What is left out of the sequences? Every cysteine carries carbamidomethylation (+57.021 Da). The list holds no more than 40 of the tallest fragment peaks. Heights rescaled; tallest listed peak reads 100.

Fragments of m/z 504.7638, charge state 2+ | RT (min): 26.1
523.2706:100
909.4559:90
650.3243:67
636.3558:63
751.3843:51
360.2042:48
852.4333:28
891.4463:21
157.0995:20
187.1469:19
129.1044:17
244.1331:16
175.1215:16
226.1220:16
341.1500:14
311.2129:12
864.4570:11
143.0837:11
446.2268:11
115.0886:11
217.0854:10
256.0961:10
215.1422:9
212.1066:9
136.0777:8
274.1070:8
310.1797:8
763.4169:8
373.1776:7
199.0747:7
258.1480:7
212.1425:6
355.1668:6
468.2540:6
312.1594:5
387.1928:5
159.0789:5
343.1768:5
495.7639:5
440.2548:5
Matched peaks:
175.1215  y1
360.2042  y3
523.2706  y4
636.3558  y5
751.3843  y6
852.4333  y7
909.4559  y8
157.0995  b2
258.1480  b3
373.1776  b4
343.1768  y3-NH3
891.4463  y8-H2O
446.2268  y8-H2O^2
355.1668  b4-H2O
468.2540  b5-H2O
129.1044  a2
495.7639  precursor-H2O^2
159.0789  internal GT
199.0747  internal TD-H2O
217.0854  internal TD
256.0961  internal GTD-H2O
274.1070  internal GTD
387.1928  internal GTDL
136.0777  imm(Y)
Possible peptides:
#1 VGTDLYGQR, probability 99%
Elemental formula: C43H69N13O15 | Precursor mass error: +9.3 ppm | Explained intensity: 71% | Cleavages seen: 7 of 8 | Protein: Glucose-fructose oxidoreductase domain-containing protein 1 (GFOD1, Q9NXC2) | Protein's organism: Homo sapiens

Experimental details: The sample was taken from Homo sapiens. The fragments were produced by HCD.